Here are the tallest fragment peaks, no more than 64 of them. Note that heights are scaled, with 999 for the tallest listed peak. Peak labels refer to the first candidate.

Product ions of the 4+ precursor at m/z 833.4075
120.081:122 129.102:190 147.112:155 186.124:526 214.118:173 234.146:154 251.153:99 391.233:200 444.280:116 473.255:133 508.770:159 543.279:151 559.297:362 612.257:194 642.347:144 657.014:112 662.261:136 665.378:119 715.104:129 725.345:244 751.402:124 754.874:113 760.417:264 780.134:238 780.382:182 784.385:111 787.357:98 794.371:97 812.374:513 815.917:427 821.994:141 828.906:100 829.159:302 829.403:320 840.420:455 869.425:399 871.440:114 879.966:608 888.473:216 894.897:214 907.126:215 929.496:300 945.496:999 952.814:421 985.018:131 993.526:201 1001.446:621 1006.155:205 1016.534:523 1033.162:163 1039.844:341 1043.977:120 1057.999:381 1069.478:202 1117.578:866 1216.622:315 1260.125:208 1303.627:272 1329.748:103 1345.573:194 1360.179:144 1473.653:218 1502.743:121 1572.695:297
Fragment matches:
m/z 147.112: y_1 +K
m/z 234.146: y_2 +S
m/z 444.280: y_4 +PL
m/z 760.417: y_6 +C(+57.02)R
m/z 888.473: y_7 +Q
m/z 945.496: y_8 +G
m/z 473.255: y_8++
m/z 1016.534: y_9 +A
m/z 508.770: y_9++
m/z 1117.578: y_10 +T
m/z 559.297: y_10++
m/z 1329.748: y_12 +IV
m/z 665.378: y_12++
m/z 751.402: y_14++ +GD
m/z 815.917: y_15++ +E
m/z 879.966: y_16++ +K
m/z 929.496: y_17++ +V
m/z 993.526: y_18++ +Q
m/z 1260.125: y_22++
m/z 840.420: y_22+++
m/z 1303.627: y_23++ +S
m/z 869.425: y_23+++
m/z 1360.179: y_24++ +L
m/z 907.126: y_24+++
m/z 952.814: y_25+++ +H
m/z 1006.155: y_26+++ +C(+57.02)
m/z 754.874: y_26++++
m/z 1039.844: y_27+++ +T
m/z 780.134: y_27++++
m/z 214.118: b_2 +NV
m/z 612.257: b_5 +TC(+57.02)H
m/z 725.345: b_6 +L
m/z 812.374: b_7 +S
m/z 1345.573: b_11
m/z 1572.695: b_13 +QV
m/z 1001.446: b_17++
m/z 1057.999: b_18++ +I
m/z 1033.162: b_27+++
m/z 129.102: y_1-H2O
m/z 871.440: y_7-NH3
m/z 985.018: y_18-NH3++
m/z 794.371: b_7-H2O
m/z 186.124: a_2
m/z 784.385: a_7
m/z 828.906: prec-H2O++++
m/z 829.159: prec-NH3++++
m/z 662.261: internal-PC(+57.02)FEQ
m/z 120.081: F immonium
m/z 780.382: y_27++++ isotope
m/z 829.403: prec-NH3++++ isotope
Proposed peptide: NVTC(+57.02)HLSPC(+57.02)FEQVKEGDIVTAGQC(+57.02)RPLSK (firm, 99%)
Theoretical neutral mass: 3329.5955 Da; Matched intensity: 86%; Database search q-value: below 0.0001; Protein's organism: Toxoplasma gondii; Neutral mass: 3329.601 Da; Order taken from the database: N1-V2, P8-E11, G16-D17, C24-R25, P26-L27

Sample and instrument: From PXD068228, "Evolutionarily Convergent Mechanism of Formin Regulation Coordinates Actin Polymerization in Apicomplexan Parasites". The material is from Toxoplasma gondii ME49. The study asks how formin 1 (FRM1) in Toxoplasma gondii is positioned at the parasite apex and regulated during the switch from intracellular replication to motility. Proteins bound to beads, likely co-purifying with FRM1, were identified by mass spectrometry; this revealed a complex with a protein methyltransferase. The sample: strain: ME49; extract: in-gel tryptic digest. Proteins were cut into peptides with trypsin. The measurements were made on Orbitrap Eclipse.